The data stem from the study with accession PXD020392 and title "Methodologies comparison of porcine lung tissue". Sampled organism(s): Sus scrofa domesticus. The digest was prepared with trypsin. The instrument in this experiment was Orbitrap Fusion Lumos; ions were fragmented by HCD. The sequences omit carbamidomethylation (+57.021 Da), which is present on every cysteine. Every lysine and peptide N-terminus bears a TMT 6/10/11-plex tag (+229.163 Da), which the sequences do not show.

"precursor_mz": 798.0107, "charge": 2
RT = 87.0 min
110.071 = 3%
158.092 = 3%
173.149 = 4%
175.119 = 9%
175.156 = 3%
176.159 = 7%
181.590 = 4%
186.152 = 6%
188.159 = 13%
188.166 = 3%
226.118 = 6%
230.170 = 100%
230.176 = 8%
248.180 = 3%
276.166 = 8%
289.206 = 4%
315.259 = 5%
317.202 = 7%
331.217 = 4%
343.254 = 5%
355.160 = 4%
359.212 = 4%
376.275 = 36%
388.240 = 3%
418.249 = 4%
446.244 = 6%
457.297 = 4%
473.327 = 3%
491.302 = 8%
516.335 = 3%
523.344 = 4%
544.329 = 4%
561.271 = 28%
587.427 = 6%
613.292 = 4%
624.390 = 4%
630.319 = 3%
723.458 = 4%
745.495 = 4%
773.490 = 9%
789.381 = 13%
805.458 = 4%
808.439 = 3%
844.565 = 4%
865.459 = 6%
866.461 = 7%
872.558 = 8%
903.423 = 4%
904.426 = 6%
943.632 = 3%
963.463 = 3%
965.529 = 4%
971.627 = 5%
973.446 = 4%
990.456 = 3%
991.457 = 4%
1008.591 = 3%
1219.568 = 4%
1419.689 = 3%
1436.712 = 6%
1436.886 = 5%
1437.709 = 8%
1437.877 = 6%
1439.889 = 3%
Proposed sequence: KGEVVTFK (confidence 99%)
PTMs: only the fixed ones | Matched intensity: 41% | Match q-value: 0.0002 | Precursor neutral mass: 1594.007 Da | Order not shown by the fragments: G2-E3
Interpreted peaks: intact tag at 230.170, y1 at 376.275, y2 at 523.344, b1 at 587.427, y3 at 624.390, y4 at 723.458, a3 at 745.495, b3 at 773.490, a4 at 844.565, b4 at 872.558, a5 at 943.632, b5 at 971.627, y7 at 1008.591